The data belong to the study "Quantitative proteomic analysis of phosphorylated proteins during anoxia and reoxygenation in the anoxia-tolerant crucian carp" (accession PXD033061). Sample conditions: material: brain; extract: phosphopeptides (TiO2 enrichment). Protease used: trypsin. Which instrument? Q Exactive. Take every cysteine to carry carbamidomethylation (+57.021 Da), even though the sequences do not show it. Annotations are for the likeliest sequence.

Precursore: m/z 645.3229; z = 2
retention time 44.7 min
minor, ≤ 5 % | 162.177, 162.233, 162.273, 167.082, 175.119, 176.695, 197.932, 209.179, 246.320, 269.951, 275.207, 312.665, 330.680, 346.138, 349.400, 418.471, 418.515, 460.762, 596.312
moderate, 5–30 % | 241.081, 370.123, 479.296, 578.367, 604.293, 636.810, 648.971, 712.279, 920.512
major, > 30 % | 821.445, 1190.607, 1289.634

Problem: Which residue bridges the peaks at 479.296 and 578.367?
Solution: Delta = 99.071; match: valine (V) (residue mass 99.068).

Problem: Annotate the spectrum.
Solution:
y(2) +KK	275.207
y(4) +GF	479.296
y(5) +V	578.367
y(7) +NE	821.445
y(8) +V	920.512
y(8)^2	460.762
b(2) +[Gln->pyro-Glu]-QE	241.081
b(3) +E	370.123
b(6) +VNE	712.279
prec-NH3^2	636.810
prec	1289.634

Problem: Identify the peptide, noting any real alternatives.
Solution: [Gln->pyro-Glu]-QEEVNEVGFKK (almost certain, 99%)